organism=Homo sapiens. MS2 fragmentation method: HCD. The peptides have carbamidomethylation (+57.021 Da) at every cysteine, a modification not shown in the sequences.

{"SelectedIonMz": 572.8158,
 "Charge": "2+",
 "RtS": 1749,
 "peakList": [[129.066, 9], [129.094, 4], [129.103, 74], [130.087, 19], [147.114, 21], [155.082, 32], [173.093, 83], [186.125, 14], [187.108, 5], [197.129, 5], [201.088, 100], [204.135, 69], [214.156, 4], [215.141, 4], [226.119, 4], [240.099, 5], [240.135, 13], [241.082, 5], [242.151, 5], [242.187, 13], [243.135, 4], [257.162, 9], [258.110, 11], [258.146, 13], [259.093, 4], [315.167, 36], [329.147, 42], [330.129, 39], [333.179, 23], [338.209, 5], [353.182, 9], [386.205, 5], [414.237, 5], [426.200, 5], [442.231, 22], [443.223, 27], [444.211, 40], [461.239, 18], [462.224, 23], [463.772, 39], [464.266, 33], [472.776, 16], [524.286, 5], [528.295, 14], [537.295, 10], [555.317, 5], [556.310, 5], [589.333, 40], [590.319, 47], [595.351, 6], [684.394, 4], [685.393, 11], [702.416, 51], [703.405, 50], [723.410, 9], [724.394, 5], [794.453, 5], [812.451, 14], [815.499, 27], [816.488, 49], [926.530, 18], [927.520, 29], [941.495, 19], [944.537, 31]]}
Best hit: AEQLLKQ(deam)EGK - 95%
Modified residues: deamidation on Q7
Calculated mass: 1143.6136 Da
Matched intensity: 75%
Bond coverage: 9 of 9
Protein: Tyrosine-protein kinase BTK (BTK, Q06187)
Taxon: Homo sapiens
Order not shown by the fragments: none
Peak identities: y1-H2O (129.10) | y1-NH3 (130.09) | y1 (147.11) | a2 (173.09) | y2-H2O (186.13) | y2-NH3 (187.11) | b2 (201.09) | y2 (204.14) | internal-QL-CO (214.16) | internal-EQ-H2O (240.10) | internal-Q(deam)E-H2O (241.08) | internal-QL (242.15) | internal-LK (242.19) | internal-EQ (258.11) | internal-KQ(deam) (258.15) | internal-Q(deam)E (259.09) | y3-H2O (315.17) | b3 (329.15) | y3 (333.18) | a4 (414.24) | b4 (442.23) | y4-H2O (444.21) | y4 (462.22) | y8-H2O 2+ (463.77) | y8-NH3 2+ (464.27) | y8 2+ (472.78) | y9-H2O 2+ (528.30) | y9 2+ (537.30) | b5 (555.32) | y5 (590.32) | y6-H2O (685.39) | y6 (703.41) | b7-H2O (794.45) | b7 (812.45) | y7 (816.49) | y8-H2O (926.53) | y8-NH3 (927.52) | b8 (941.50) | y8 (944.54)